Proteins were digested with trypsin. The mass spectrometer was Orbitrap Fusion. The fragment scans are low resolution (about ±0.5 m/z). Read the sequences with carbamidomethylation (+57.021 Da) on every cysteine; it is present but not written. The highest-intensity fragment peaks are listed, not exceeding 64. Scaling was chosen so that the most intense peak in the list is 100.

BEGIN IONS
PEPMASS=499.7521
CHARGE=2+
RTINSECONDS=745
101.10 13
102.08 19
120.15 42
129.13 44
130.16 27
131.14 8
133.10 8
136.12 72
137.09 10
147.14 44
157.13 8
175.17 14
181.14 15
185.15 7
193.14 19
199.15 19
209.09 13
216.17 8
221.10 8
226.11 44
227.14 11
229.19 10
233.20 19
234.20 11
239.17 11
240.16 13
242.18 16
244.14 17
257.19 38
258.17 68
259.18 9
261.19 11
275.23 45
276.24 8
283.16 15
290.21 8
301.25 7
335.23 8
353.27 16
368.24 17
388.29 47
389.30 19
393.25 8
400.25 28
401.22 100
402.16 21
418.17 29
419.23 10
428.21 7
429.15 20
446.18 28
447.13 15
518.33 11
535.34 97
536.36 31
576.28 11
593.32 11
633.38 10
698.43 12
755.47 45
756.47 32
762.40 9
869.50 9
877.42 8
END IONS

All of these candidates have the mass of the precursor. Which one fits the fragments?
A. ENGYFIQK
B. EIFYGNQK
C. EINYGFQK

Answer: A (ENGYFIQK). Matched b and y ion counts: 9 for A, 6 for B and 5 for C.

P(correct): 99%
Fragment ions:
  535.34 y4
  136.12 immonium Y
  258.17 y2-NH3
  388.29 y3
  275.23 y2
  755.47 y6
  147.14 y1
  226.11 b2-H2O
  129.13 y1-H2O
  120.15 immonium F
  257.19 y2-H2O
  536.36 y4 iso1
  446.18 b4-H2O
  102.08 a1
  244.14 b2
  283.16 b3-H2O
  698.43 y5
  518.33 y4-NH3
  593.32 b5-H2O
  869.50 y7
  216.17 a2
  301.25 b3